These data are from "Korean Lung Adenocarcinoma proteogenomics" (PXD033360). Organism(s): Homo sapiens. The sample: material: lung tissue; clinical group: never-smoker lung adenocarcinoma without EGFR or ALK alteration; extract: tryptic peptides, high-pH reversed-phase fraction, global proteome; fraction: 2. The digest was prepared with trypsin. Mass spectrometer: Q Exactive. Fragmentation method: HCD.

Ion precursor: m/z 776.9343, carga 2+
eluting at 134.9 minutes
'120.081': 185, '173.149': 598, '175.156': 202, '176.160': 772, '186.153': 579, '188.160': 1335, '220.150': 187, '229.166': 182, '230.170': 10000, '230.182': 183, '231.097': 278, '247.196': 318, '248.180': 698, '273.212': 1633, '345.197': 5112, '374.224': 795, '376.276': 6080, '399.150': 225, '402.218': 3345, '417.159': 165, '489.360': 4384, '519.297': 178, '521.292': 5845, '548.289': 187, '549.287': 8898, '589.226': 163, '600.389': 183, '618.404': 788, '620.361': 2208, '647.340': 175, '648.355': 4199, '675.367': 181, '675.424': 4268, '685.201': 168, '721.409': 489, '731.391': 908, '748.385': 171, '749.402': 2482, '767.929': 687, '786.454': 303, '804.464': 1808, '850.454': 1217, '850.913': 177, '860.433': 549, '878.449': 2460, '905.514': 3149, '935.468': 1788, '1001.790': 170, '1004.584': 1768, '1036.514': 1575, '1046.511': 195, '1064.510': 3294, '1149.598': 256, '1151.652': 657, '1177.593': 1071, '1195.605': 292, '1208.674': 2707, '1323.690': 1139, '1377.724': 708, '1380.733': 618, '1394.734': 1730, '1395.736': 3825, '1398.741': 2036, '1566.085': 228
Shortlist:
1) (tmt)-DGFVTEGELK(tmt) (prob. 0.99)
Modified residues: a TMT 6/10/11-plex tag on the N-terminus and a TMT 6/10/11-plex tag on K10 | Precursor mass error: -0.6 ppm | Share of listed intensity explained: 81% | Residues the ladder does not order: none
Assignments: imm F (120.081), cleaved tag (230.170), internal TE (231.097), b1 (345.197), a2 (374.224), y1 (376.276), b2 (402.218), internal TEGE (417.159), y2 (489.360), a3 (521.292), b3 (549.287), y3-H2O (600.389), y3 (618.404), a4 (620.361), b4 (648.355), y4 (675.424), a5 (721.409), b5-H2O (731.391), b5 (749.402), prec-H2O++ (767.929), y5-H2O (786.454), y5 (804.464), a6 (850.454), b6-H2O (860.433), b6 (878.449), y6 (905.514), b7 (935.468), y7 (1004.584), a8 (1036.514), b8 (1064.510), a9 (1149.598), y8 (1151.652), b9 (1177.593), y9 (1208.674)